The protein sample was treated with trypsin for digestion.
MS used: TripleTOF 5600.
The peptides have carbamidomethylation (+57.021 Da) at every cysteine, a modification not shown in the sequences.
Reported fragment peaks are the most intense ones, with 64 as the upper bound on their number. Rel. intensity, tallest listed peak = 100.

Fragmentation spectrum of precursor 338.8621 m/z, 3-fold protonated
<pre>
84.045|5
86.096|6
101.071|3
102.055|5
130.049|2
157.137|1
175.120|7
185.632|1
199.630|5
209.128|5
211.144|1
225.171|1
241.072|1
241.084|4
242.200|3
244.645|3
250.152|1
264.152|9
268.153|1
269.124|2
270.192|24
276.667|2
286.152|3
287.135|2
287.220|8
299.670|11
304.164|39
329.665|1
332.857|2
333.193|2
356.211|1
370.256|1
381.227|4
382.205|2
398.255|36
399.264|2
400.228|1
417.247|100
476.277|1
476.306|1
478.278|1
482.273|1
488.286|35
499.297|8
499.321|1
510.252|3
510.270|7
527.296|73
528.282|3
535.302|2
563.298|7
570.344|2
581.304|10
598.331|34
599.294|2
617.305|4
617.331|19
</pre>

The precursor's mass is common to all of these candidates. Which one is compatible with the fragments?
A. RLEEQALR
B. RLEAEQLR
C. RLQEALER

C fits best. b and y ions that find a matching peak: 3 for A, 2 for B and 15 for C.

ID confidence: 0.99
Labelled peaks: {"immonium E-H2O": 84.045, "immonium L/I": 86.096, "immonium Q": 101.071, "immonium E": 102.055, "y_1": 175.120, "b_3++": 199.630, "y_3++": 209.128, "a_2": 242.200, "y_4++": 244.645, "b_4++": 264.152, "b_2": 270.192, "y_2-H2O": 286.152, "y_2-NH3": 287.135, "b_5++": 299.670, "y_2": 304.164, "parent-H2O+++": 332.857, "b_6++": 356.211, "a_3": 370.256, "b_3-NH3": 381.227, "b_3": 398.255, "y_3": 417.247, "y_4": 488.286, "b_4-NH3": 510.270, "b_4": 527.296, "b_5-NH3": 581.304, "b_5": 598.331, "y_5": 617.331}